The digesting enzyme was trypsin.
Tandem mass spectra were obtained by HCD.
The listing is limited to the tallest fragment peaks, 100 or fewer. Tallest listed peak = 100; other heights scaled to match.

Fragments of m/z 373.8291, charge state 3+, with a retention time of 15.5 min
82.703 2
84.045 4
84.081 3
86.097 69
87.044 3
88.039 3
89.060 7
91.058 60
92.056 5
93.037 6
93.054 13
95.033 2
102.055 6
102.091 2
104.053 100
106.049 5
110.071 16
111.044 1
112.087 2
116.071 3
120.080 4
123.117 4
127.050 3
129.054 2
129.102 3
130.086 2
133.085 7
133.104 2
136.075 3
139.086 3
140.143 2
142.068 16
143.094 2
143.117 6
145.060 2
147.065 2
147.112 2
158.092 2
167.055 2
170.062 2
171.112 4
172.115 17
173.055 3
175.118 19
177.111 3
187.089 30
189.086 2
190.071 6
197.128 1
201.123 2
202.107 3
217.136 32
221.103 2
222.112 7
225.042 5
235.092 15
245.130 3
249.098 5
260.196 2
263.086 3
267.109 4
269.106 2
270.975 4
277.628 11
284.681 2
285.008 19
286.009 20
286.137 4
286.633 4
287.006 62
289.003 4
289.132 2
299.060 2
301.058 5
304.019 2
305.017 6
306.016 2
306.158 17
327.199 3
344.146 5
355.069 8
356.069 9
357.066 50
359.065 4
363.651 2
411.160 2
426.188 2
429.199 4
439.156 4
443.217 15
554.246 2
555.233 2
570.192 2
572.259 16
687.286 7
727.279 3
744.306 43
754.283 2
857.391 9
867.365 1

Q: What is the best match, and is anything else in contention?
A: MMLGDEHMR - confident, 99%

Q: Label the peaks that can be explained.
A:
ion	m/z
Imm-E-H2O	84.045
Imm-L/I	86.097
Imm-D	88.039
Imm-E	102.055
Imm-M	104.053
Imm-H	110.071
Imm-R-NH3	112.087
int(LG-CO)	143.117
int(GD-CO)	145.060
y1-NH3	158.092
int(LG)	171.112
int(GD)	173.055
y1	175.118
int(ML-CO)	217.136
y3 2+	222.112
a2	235.092
int(ML)	245.130
int(EH-H2O)	249.098
b2	263.086
int(EH)	267.109
int(HM)	269.106
y4-H2O 2+	277.628
int(LGD)	286.137
y4 2+	286.633
y2-NH3	289.132
y2	306.158
y5 2+	344.146
y6-H2O 2+	363.651
y3-NH3	426.188
y7 2+	429.199
int(GDEH)	439.156
y3	443.217
y4-H2O	554.246
y4-NH3	555.233
y4	572.259
y5	687.286
y6-NH3	727.279
y6	744.306
y7	857.391

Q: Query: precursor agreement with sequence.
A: Calc. m/z 373.8296, error -1.5 ppm.

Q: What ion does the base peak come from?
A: For m/z 104.053, the assignment is Imm-M: the immonium ion of methionine.

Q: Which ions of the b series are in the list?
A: b2.